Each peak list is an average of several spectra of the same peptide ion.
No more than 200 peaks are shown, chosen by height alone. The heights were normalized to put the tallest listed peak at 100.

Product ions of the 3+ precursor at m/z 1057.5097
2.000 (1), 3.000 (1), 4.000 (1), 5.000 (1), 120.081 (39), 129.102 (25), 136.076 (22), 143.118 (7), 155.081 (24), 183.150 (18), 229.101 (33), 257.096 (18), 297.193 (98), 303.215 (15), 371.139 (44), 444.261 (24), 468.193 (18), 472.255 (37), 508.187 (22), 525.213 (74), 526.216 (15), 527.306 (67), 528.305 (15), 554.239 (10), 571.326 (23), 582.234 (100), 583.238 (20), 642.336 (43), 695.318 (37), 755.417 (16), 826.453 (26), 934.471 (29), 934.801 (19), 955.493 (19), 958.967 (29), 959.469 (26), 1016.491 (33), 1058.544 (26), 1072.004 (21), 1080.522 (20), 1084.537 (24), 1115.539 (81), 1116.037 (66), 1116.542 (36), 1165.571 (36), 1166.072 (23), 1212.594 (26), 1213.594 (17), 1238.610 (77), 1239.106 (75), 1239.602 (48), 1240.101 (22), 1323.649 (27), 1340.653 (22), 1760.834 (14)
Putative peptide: C[+39.9949]LNPGGIFVAQNGVC[+57.0215]FLQQEEAIDSHRK
Confidence in the match: 99%
Residues whose order the peaks leave open: C1-L2, F8-V9, A10-N12, G13-V14, C15-L17, S25-H26, R27-K28
Peak annotations:
  120.08 imm F
  129.10 y1-H2O
  155.08 internal PG
  229.10 a2
  257.10 b2
  303.22 y2
  371.14 b3
  468.19 b4
  472.26 internal PGGIF
  508.19 b5-NH3
  525.21 b5
  526.22 b5 iso1
  527.31 y4
  528.31 y4 iso1
  554.24 a6
  571.33 internal PGGIFV
  582.23 b6
  583.24 b6 iso1
  642.34 y5
  695.32 b7
  755.42 y6
  826.45 y7
  955.49 y8
  958.97 y16 2+
  959.47 y16 2+ iso1
  1084.54 y9
  1115.54 y19 2+
  1116.04 y19 2+ iso1
  1116.54 y19 2+ iso2
  1212.59 y10
  1213.59 y10 iso1
  1238.61 y21 2+
  1239.11 y21 2+ iso1
  1239.60 y21 2+ iso2
  1240.10 y21 2+ iso3
  1323.65 y23 2+
  1340.65 y11
  1760.83 y14

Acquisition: The sample was obtained from Escherichia coli. MS2 fragmentation method: HCD.